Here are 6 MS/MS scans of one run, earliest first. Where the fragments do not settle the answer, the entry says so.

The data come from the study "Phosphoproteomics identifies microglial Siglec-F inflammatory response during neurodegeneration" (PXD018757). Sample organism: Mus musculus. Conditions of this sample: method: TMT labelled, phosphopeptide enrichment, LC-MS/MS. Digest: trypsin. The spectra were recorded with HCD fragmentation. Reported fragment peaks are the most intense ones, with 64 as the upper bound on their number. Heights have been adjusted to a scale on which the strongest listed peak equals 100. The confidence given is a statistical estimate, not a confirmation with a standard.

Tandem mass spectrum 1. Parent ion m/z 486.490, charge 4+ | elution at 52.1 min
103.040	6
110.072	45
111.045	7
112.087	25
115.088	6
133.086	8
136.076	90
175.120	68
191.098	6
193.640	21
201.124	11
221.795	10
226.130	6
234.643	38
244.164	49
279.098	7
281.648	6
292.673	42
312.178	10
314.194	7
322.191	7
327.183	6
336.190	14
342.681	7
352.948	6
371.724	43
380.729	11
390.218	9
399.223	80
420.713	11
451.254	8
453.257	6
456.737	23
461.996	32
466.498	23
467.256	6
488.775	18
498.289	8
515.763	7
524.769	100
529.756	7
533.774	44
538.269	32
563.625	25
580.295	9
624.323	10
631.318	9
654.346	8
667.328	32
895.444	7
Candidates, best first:
1. [TMT6plex]-RES[Phospho]SVYDISEHRR: strong, 95%
Bond coverage: 8 of 12
Neutral mass: 1941.931 Da
Marked peaks: 110.072 imm H, 112.087 imm R-NH3, 136.076 imm Y, 175.120 y1, 193.640 b1++, 201.124 internal IS, 226.130 y3-NH3++, 234.643 y3++, 279.098 internal YD, 292.673 b3-H3PO4++, 314.194 y2-NH3, 336.190 b4-H3PO4++, 342.681 y5++, 390.218 y6-H2O++, 399.223 y6++, 451.254 y3-NH3, 456.737 y7++, 461.996 precursor-H3PO4++++, 467.256 b6-H3PO4++, 498.289 b2-NH3, 524.769 b7-H3PO4++, 529.756 y8-NH3++, 538.269 y8++, 580.295 y4-NH3, 631.318 y10++, 667.328 y5-NH3, 895.444 y7-NH3

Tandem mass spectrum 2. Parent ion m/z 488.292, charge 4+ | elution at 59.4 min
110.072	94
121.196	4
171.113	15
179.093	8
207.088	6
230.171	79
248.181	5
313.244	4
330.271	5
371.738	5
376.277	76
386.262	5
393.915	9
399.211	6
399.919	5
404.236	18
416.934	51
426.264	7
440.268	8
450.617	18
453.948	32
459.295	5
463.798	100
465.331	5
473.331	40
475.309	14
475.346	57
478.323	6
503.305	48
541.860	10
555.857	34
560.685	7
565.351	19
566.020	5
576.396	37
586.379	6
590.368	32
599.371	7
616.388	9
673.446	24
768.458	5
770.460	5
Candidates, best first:
1. [TMT6plex]-SSVIK[TMT6plex]HS[Phospho]PTVK[TMT6plex]: very strong, 99%
Bond coverage: 8 of 10
Neutral mass: 1949.139 Da
Marked peaks: 110.072 imm H, 230.171 cleaved tag, 371.738 y5-H3PO4++, 376.277 y1, 404.236 b2, 440.268 y6-H3PO4++, 463.798 precursor-H3PO4++++, 475.309 a3, 475.346 y2, 478.323 b5-H2O++, 503.305 b3, 555.857 b6++, 576.396 y3, 590.368 b7-H3PO4++, 616.388 b4, 673.446 y4

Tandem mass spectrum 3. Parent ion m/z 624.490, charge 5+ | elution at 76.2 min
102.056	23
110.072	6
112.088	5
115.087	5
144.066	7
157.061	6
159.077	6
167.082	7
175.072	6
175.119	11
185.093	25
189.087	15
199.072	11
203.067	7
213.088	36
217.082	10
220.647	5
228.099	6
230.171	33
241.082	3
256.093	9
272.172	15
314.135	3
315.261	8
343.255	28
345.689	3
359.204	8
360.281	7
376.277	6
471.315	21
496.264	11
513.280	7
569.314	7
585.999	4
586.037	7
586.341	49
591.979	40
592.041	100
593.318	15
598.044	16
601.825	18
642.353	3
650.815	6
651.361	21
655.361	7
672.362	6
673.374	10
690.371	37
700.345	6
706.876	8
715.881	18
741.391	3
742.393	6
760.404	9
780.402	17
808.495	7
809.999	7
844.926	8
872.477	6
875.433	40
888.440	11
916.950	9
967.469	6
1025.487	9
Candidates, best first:
1. [TMT6plex]-LQDSSDPDTGSEEEVSSRLS[Phospho]PPHSPR: strong, 95%
Bond coverage: 14 of 25
Neutral mass: 3117.414 Da
Marked peaks: 102.056 imm E, 110.072 imm H, 112.088 imm R-NH3, 157.061 internal SS-H2O, 159.077 internal TG, 167.082 internal SP-H2O, 175.072 internal SS, 175.119 y1, 185.093 internal SP, 189.087 internal DT-CO, 199.072 internal DT-H2O, 203.067 internal DS, 213.088 internal DP, 217.082 internal DT, 230.171 cleaved tag, 272.172 y2, 314.135 internal PDT, 315.261 a1, 343.255 b1, 345.689 y6++, 359.204 y3, 471.315 b2, 496.264 y4, 569.314 b3-NH3, 586.341 b3, 593.318 y5, 601.825 y11-H3PO4++, 650.815 y11++, 651.361 y12-H3PO4++, 655.361 b4-H2O, 672.362 y6-H2O, 673.374 b4, 690.371 y6, 700.345 y12++, 715.881 y13-H3PO4++, 742.393 b5-H2O, 760.404 b5, 780.402 y14-H3PO4++, 844.926 y15-H3PO4++, 872.477 y8-H3PO4, 875.433 b6, 888.440 y16-H3PO4++, 916.950 y17-H3PO4++, 967.469 y18-H3PO4++

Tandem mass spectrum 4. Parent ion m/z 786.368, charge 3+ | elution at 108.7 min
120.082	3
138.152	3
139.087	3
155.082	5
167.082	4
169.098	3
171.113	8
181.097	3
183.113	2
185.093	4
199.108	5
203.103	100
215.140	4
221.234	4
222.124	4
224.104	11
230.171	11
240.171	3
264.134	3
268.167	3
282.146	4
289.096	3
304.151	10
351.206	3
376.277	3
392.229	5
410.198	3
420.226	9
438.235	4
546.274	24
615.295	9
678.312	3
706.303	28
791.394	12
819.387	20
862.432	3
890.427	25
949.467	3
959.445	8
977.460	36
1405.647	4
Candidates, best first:
1. [TMT6plex]-SNDC[Carbamidomethyl]LASPTTELTS[Phospho]PGLTPS: moderate, 75%
2. [TMT6plex]-SNDC[Carbamidomethyl]LASPTTELT[Phospho]SPGLTPS: very weak, 15%
The fragments leave the site open.
Neutral mass: 2356.082 Da
Marked peaks for the first candidate: 155.082 internal PG, 171.113 internal GL, 181.097 internal PT-H2O, 185.093 y2-H2O, 199.108 internal PT, 203.103 y2, 215.140 internal LT, 230.171 cleaved tag, 268.167 internal PGL, 304.151 y3, 546.274 b3, 678.312 a4, 706.303 b4, 791.394 a5, 819.387 b5, 862.432 a6, 890.427 b6, 949.467 a7, 959.445 b7-H2O, 977.460 b7, 1405.647 b11

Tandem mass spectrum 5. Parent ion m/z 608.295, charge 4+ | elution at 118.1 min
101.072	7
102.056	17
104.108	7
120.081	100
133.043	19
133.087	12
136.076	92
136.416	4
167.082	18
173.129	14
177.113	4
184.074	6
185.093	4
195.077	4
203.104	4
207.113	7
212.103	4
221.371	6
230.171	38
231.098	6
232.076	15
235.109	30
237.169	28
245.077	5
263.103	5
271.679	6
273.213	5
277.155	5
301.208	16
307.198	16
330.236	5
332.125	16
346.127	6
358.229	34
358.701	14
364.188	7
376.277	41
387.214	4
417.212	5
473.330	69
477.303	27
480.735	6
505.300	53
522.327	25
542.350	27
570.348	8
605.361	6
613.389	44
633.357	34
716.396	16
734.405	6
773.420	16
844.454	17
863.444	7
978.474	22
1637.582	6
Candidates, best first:
1. [TMT6plex]-AGFQTEDFSLYAC[Carbamidomethyl]AS[Phospho]PK[TMT6plex]: very strong, 99%
Bond coverage: 9 of 16
Neutral mass: 2429.151 Da
Marked peaks: 101.072 imm Q, 102.056 imm E, 120.081 imm F, 133.043 imm C(cam), 136.076 imm Y, 203.104 internal TE-CO, 207.113 internal FS-CO, 230.171 cleaved tag, 231.098 internal TE, 232.076 internal AC[Carbamidomethyl], 235.109 internal FS, 237.169 y2++, 245.077 internal ED, 263.103 internal DF, 271.679 y3-H3PO4++, 273.213 a1, 277.155 internal LY, 301.208 b1, 307.198 y4-H3PO4++, 330.236 a2, 346.127 internal TED, 358.229 b2, 364.188 internal SLY, 376.277 y1, 387.214 y5-H3PO4++, 473.330 y2, 477.303 a3, 505.300 b3, 542.350 y3-H3PO4, 605.361 a4, 613.389 y4-H3PO4, 633.357 b4, 716.396 b5-H2O, 734.405 b5, 773.420 y5-H3PO4, 844.454 y6-H3PO4, 863.444 b6, 978.474 b7

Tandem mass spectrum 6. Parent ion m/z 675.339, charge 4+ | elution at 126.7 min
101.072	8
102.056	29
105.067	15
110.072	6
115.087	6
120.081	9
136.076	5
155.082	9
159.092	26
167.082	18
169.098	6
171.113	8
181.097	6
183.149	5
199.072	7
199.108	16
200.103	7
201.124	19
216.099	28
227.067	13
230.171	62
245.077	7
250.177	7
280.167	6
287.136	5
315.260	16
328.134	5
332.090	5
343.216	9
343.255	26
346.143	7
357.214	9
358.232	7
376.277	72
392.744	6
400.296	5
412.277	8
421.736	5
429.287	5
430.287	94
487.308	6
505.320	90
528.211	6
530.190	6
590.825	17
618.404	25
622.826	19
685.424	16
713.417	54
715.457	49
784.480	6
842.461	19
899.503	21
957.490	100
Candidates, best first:
1. [TMT6plex]-LSPWEDLSQAPTM[Oxidation]DS[Phospho]PLEK[TMT6plex]: very strong, 99%
Bond coverage: 9 of 18
Neutral mass: 2697.327 Da
Marked peaks: 101.072 imm Q, 102.056 imm E, 159.092 imm W, 169.098 internal AP, 171.113 internal PT-CO, 181.097 internal PT-H2O, 199.108 internal PT, 200.103 internal QA, 201.124 internal LS, 216.099 internal SQ, 227.067 internal ED-H2O, 230.171 cleaved tag, 245.077 internal ED, 287.136 internal SQA, 315.260 a1, 328.134 internal PTM[Oxidation]-H2O, 343.255 b1, 346.143 internal PTM[Oxidation], 358.232 y4++, 376.277 y1, 392.744 y5-H3PO4++, 412.277 b2-H2O, 430.287 b2, 487.308 y2-H2O, 505.320 y2, 528.211 internal PWED, 618.404 y3, 622.826 y9-H3PO4++, 685.424 a4, 713.417 b4, 715.457 y4, 784.480 y5-H3PO4, 842.461 b5, 899.503 y6-H3PO4, 957.490 b6